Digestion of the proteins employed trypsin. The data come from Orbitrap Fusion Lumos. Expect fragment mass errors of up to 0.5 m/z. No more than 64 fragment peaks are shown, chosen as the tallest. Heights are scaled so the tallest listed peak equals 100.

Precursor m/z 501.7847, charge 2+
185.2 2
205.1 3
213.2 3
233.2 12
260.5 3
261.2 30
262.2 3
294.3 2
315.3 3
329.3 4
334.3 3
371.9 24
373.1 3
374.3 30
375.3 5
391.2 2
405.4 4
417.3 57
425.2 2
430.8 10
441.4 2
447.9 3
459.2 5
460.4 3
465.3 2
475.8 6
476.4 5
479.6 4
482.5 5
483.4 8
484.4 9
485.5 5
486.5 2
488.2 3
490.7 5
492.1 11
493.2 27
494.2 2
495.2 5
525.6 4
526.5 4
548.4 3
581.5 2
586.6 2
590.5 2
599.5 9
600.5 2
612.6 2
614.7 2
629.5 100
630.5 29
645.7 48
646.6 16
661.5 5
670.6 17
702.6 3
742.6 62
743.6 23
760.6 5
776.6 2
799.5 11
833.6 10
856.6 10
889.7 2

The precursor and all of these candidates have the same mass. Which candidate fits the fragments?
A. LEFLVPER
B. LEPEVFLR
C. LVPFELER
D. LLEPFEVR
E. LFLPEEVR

It's E: LFLPEEVR. Ion types: b and y; matched: 2 for A, 2 for B, 4 for C, 3 for D and 8 for E.

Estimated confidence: good, 90%
Assignments:
- y(5), 629.5
- y(6), 742.6
- b(2), 261.2
- b(3), 374.3
- y(5) 13C, 630.5
- precursor-H2O^2, 493.2
- y(6)^2, 371.9
- y(6) 13C, 743.6
- a(2), 233.2
- b(3) 13C, 375.3
- y(7), 889.7